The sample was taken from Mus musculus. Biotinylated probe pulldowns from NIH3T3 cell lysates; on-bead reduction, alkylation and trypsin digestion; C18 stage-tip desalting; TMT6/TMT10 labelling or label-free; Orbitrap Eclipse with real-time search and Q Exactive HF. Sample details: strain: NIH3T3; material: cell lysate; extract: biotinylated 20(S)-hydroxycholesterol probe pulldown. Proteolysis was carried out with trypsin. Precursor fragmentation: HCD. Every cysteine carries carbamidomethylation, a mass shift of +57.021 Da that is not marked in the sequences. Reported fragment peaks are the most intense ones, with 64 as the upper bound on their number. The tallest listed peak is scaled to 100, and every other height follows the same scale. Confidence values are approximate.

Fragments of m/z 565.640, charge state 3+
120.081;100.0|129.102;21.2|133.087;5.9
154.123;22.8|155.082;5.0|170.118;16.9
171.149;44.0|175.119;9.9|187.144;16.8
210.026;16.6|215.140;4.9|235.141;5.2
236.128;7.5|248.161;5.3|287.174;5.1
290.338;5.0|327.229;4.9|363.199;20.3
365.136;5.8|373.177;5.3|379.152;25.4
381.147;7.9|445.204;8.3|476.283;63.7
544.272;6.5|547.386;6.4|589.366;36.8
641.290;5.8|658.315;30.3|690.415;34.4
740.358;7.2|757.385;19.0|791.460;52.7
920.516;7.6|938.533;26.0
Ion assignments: 120.081 imm F, 175.119 y1, 187.144 int(TI-CO), 215.140 int(TI), 363.199 y3, 445.204 b4, 476.283 y4, 544.272 b5, 589.366 y5, 641.290 b6-NH3, 658.315 b6, 690.415 y6, 740.358 b7-NH3, 757.385 b7, 791.460 y7, 920.516 y8-H2O, 938.533 y8
Top hit: [+43.0058]-KGTDVNVFTTILTSR (toss-up)